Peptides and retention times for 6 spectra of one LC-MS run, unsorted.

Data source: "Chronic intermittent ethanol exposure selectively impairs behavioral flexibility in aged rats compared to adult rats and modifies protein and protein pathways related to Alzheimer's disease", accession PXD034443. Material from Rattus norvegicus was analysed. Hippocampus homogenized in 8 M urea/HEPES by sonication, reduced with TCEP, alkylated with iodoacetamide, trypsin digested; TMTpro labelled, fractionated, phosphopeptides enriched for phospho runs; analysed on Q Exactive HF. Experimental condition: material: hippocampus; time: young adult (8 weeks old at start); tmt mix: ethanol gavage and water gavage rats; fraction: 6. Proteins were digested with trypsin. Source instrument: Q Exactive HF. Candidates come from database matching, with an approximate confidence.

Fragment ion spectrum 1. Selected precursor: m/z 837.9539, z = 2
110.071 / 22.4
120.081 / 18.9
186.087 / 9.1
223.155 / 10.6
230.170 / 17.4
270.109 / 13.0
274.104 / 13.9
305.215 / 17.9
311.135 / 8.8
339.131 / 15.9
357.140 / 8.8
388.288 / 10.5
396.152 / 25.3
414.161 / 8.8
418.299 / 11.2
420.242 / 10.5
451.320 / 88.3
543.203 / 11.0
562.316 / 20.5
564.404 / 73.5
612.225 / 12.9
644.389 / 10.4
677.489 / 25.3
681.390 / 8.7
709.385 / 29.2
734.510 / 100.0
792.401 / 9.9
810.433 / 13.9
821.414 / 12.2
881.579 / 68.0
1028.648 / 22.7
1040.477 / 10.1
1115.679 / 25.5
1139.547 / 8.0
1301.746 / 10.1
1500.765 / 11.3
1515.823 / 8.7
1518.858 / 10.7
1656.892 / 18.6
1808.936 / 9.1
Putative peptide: QGTSGESFFGLLK[TMTpro]
Match confidence: 0.99
Next best: none
Identified fragments:
110.071 / 22.4 = unassigned
120.081 / 18.9 = immonium F
186.087 / 9.1 = b2
223.155 / 10.6 = unassigned
230.170 / 17.4 = unassigned
270.109 / 13.0 = b3-NH3
274.104 / 13.9 = int. SGE
305.215 / 17.9 = whole tag
311.135 / 8.8 = unassigned
339.131 / 15.9 = unassigned
357.140 / 8.8 = b4-NH3
388.288 / 10.5 = unassigned
396.152 / 25.3 = unassigned
414.161 / 8.8 = b5-NH3
418.299 / 11.2 = unassigned
420.242 / 10.5 = unassigned
451.320 / 88.3 = y1
543.203 / 11.0 = b6-NH3
562.316 / 20.5 = unassigned
564.404 / 73.5 = y2
612.225 / 12.9 = unassigned
644.389 / 10.4 = unassigned
677.489 / 25.3 = y3
681.390 / 8.7 = unassigned
709.385 / 29.2 = unassigned
734.510 / 100.0 = y4
792.401 / 9.9 = unassigned
810.433 / 13.9 = unassigned
821.414 / 12.2 = unassigned
881.579 / 68.0 = y5
1028.648 / 22.7 = y6
1040.477 / 10.1 = unassigned
1115.679 / 25.5 = y7
1139.547 / 8.0 = unassigned
1301.746 / 10.1 = y9
1500.765 / 11.3 = unassigned
1515.823 / 8.7 = unassigned
1518.858 / 10.7 = unassigned
1656.892 / 18.6 = unassigned
1808.936 / 9.1 = unassigned
Retention time: 93.9 min

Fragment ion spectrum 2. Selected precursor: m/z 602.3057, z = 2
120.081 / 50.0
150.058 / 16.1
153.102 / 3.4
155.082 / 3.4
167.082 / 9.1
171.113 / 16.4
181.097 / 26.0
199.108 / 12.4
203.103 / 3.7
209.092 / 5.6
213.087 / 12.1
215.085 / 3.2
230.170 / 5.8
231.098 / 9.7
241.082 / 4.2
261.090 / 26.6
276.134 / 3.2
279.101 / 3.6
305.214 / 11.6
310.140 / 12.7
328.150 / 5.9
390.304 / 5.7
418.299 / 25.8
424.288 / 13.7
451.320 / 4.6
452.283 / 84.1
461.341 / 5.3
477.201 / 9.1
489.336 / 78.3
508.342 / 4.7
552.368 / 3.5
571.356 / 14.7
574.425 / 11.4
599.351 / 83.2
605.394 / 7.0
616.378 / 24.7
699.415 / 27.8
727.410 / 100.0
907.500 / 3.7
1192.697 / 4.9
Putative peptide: [TMTpro]-FFQPTEM
Match confidence: 0.95
Next best: none
Identified fragments:
120.081 / 50.0 = immonium F
150.058 / 16.1 = y1
153.102 / 3.4 = unassigned
155.082 / 3.4 = unassigned
167.082 / 9.1 = unassigned
171.113 / 16.4 = int. PT-CO
181.097 / 26.0 = int. PT-H2O
199.108 / 12.4 = int. PT
203.103 / 3.7 = int. TE-CO
209.092 / 5.6 = unassigned
213.087 / 12.1 = int. TE-H2O
215.085 / 3.2 = unassigned
230.170 / 5.8 = unassigned
231.098 / 9.7 = int. TE
241.082 / 4.2 = unassigned
261.090 / 26.6 = y2-H2O
276.134 / 3.2 = int. FQ
279.101 / 3.6 = y2
305.214 / 11.6 = whole tag
310.140 / 12.7 = int. PTE-H2O
328.150 / 5.9 = int. PTE
390.304 / 5.7 = unassigned
418.299 / 25.8 = unassigned
424.288 / 13.7 = a1
451.320 / 4.6 = unassigned
452.283 / 84.1 = b1
461.341 / 5.3 = unassigned
477.201 / 9.1 = y4
489.336 / 78.3 = unassigned
508.342 / 4.7 = unassigned
552.368 / 3.5 = unassigned
571.356 / 14.7 = a2
574.425 / 11.4 = unassigned
599.351 / 83.2 = b2
605.394 / 7.0 = unassigned
616.378 / 24.7 = unassigned
699.415 / 27.8 = a3
727.410 / 100.0 = b3
907.500 / 3.7 = b5-H2O
1192.697 / 4.9 = unassigned
Retention time: 97.2 min

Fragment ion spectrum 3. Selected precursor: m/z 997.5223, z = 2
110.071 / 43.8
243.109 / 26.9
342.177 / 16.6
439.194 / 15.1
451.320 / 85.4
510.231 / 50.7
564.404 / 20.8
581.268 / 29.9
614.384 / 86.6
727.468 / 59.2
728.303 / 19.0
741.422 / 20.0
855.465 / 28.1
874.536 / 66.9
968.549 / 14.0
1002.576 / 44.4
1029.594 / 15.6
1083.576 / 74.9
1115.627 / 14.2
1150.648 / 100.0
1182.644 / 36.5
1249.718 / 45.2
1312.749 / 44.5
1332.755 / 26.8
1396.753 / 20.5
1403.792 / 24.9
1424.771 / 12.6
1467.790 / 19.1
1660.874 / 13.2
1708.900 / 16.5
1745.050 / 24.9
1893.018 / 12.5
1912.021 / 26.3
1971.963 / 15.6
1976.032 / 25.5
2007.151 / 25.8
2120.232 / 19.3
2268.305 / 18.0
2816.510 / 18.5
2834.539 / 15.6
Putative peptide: QNVNAAM[Oxidation]VFEFLYK[TMTpro]
Match confidence: 0.99
Next best: none
Identified fragments:
110.071 / 43.8 = unassigned
243.109 / 26.9 = b2
342.177 / 16.6 = b3
439.194 / 15.1 = b4-NH3
451.320 / 85.4 = y1
510.231 / 50.7 = b5-NH3
564.404 / 20.8 = unassigned
581.268 / 29.9 = b6-NH3
614.384 / 86.6 = y2
727.468 / 59.2 = y3
728.303 / 19.0 = b7-NH3
741.422 / 20.0 = unassigned
855.465 / 28.1 = unassigned
874.536 / 66.9 = y4
968.549 / 14.0 = unassigned
1002.576 / 44.4 = unassigned
1029.594 / 15.6 = unassigned
1083.576 / 74.9 = unassigned
1115.627 / 14.2 = unassigned
1150.648 / 100.0 = y6
1182.644 / 36.5 = unassigned
1249.718 / 45.2 = y7
1312.749 / 44.5 = unassigned
1332.755 / 26.8 = y8-CH4SO
1396.753 / 20.5 = y8
1403.792 / 24.9 = y9-CH4SO
1424.771 / 12.6 = unassigned
1467.790 / 19.1 = y9
1660.874 / 13.2 = unassigned
1708.900 / 16.5 = unassigned
1745.050 / 24.9 = unassigned
1893.018 / 12.5 = unassigned
1912.021 / 26.3 = unassigned
1971.963 / 15.6 = unassigned
1976.032 / 25.5 = unassigned
2007.151 / 25.8 = unassigned
2120.232 / 19.3 = unassigned
2268.305 / 18.0 = unassigned
2816.510 / 18.5 = unassigned
2834.539 / 15.6 = unassigned
Retention time: 100.6 min

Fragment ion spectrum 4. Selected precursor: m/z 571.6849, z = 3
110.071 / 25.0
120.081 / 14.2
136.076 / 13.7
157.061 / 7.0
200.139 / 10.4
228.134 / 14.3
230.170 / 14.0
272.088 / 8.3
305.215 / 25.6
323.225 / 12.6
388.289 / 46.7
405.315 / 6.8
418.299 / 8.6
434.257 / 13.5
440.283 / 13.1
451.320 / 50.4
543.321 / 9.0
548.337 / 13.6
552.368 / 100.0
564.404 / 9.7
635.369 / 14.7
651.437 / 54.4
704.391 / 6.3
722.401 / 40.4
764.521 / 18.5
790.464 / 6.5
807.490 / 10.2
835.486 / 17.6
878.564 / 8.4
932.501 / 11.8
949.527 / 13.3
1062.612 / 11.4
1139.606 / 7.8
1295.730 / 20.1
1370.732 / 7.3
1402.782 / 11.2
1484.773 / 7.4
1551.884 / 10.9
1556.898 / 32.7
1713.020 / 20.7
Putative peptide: SSDK[TMTpro]LNLVTK[TMTpro]
Match confidence: 0.99
Next best: none
Identified fragments:
110.071 / 25.0 = unassigned
120.081 / 14.2 = unassigned
136.076 / 13.7 = unassigned
157.061 / 7.0 = b2-H2O
200.139 / 10.4 = int. LN-CO
228.134 / 14.3 = int. LN
230.170 / 14.0 = unassigned
272.088 / 8.3 = b3-H2O
305.215 / 25.6 = whole tag
323.225 / 12.6 = unassigned
388.289 / 46.7 = unassigned
405.315 / 6.8 = unassigned
418.299 / 8.6 = unassigned
434.257 / 13.5 = unassigned
440.283 / 13.1 = unassigned
451.320 / 50.4 = y1
543.321 / 9.0 = unassigned
548.337 / 13.6 = int. DK[TMTpro]
552.368 / 100.0 = y2
564.404 / 9.7 = unassigned
635.369 / 14.7 = int. SDK[TMTpro]
651.437 / 54.4 = y3
704.391 / 6.3 = b4-H2O
722.401 / 40.4 = b4
764.521 / 18.5 = y4
790.464 / 6.5 = unassigned
807.490 / 10.2 = a5
835.486 / 17.6 = b5
878.564 / 8.4 = y5
932.501 / 11.8 = b6-NH3
949.527 / 13.3 = b6
1062.612 / 11.4 = b7
1139.606 / 7.8 = unassigned
1295.730 / 20.1 = unassigned
1370.732 / 7.3 = unassigned
1402.782 / 11.2 = unassigned
1484.773 / 7.4 = unassigned
1551.884 / 10.9 = unassigned
1556.898 / 32.7 = unassigned
1713.020 / 20.7 = unassigned
Retention time: 57.7 min

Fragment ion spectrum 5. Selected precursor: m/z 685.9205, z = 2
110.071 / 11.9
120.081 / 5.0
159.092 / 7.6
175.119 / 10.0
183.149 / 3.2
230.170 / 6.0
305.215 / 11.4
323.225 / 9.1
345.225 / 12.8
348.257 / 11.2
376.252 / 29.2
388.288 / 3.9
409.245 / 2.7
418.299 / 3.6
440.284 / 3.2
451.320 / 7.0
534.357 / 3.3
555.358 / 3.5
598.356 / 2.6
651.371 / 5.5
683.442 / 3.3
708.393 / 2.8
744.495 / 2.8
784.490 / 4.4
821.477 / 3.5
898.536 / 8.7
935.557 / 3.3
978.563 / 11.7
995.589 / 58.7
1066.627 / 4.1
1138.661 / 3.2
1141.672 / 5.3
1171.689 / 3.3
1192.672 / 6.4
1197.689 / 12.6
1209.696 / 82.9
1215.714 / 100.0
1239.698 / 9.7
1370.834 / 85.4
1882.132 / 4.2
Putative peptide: [TMTpro]-APPLTLEGIR
Match confidence: 0.99
Next best: none
Identified fragments:
110.071 / 11.9 = unassigned
120.081 / 5.0 = unassigned
159.092 / 7.6 = unassigned
175.119 / 10.0 = y1
183.149 / 3.2 = unassigned
230.170 / 6.0 = unassigned
305.215 / 11.4 = whole tag
323.225 / 9.1 = unassigned
345.225 / 12.8 = y3
348.257 / 11.2 = a1
376.252 / 29.2 = b1
388.288 / 3.9 = unassigned
409.245 / 2.7 = int. PPLT
418.299 / 3.6 = unassigned
440.284 / 3.2 = unassigned
451.320 / 7.0 = unassigned
534.357 / 3.3 = unassigned
555.358 / 3.5 = unassigned
598.356 / 2.6 = unassigned
651.371 / 5.5 = int. PPLTLE
683.442 / 3.3 = b4
708.393 / 2.8 = unassigned
744.495 / 2.8 = unassigned
784.490 / 4.4 = b5
821.477 / 3.5 = unassigned
898.536 / 8.7 = y8
935.557 / 3.3 = unassigned
978.563 / 11.7 = y9-NH3
995.589 / 58.7 = y9
1066.627 / 4.1 = unassigned
1138.661 / 3.2 = unassigned
1141.672 / 5.3 = unassigned
1171.689 / 3.3 = unassigned
1192.672 / 6.4 = unassigned
1197.689 / 12.6 = unassigned
1209.696 / 82.9 = unassigned
1215.714 / 100.0 = unassigned
1239.698 / 9.7 = unassigned
1370.834 / 85.4 = precursor
1882.132 / 4.2 = unassigned
Retention time: 79.8 min

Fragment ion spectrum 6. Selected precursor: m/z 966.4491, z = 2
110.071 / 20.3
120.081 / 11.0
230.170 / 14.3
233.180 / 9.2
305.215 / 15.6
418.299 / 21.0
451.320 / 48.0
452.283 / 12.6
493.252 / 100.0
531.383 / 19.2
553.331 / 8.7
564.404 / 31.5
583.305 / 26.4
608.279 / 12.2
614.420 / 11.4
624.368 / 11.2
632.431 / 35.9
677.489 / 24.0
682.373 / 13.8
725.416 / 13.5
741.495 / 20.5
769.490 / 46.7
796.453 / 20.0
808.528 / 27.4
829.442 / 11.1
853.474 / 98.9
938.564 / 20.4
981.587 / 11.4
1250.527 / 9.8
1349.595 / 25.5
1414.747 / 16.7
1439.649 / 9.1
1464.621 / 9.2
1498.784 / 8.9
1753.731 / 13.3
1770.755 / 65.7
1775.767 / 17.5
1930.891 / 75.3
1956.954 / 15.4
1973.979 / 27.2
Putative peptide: [TMTpro]-YDVFC[Carbamidomethyl]FTSN[Deamidated]FNGR
Match confidence: 0.99
Next best: none
Identified fragments:
110.071 / 20.3 = unassigned
120.081 / 11.0 = immonium F
230.170 / 14.3 = unassigned
233.180 / 9.2 = unassigned
305.215 / 15.6 = whole tag
418.299 / 21.0 = unassigned
451.320 / 48.0 = unassigned
452.283 / 12.6 = unassigned
493.252 / 100.0 = y4
531.383 / 19.2 = unassigned
553.331 / 8.7 = unassigned
564.404 / 31.5 = unassigned
583.305 / 26.4 = b2
608.279 / 12.2 = y5
614.420 / 11.4 = unassigned
624.368 / 11.2 = unassigned
632.431 / 35.9 = unassigned
677.489 / 24.0 = unassigned
682.373 / 13.8 = b3
725.416 / 13.5 = unassigned
741.495 / 20.5 = unassigned
769.490 / 46.7 = unassigned
796.453 / 20.0 = unassigned
808.528 / 27.4 = unassigned
829.442 / 11.1 = b4
853.474 / 98.9 = unassigned
938.564 / 20.4 = unassigned
981.587 / 11.4 = unassigned
1250.527 / 9.8 = y10
1349.595 / 25.5 = y11
1414.747 / 16.7 = unassigned
1439.649 / 9.1 = b9
1464.621 / 9.2 = y12
1498.784 / 8.9 = unassigned
1753.731 / 13.3 = unassigned
1770.755 / 65.7 = unassigned
1775.767 / 17.5 = unassigned
1930.891 / 75.3 = unassigned
1956.954 / 15.4 = unassigned
1973.979 / 27.2 = unassigned
Retention time: 97.3 min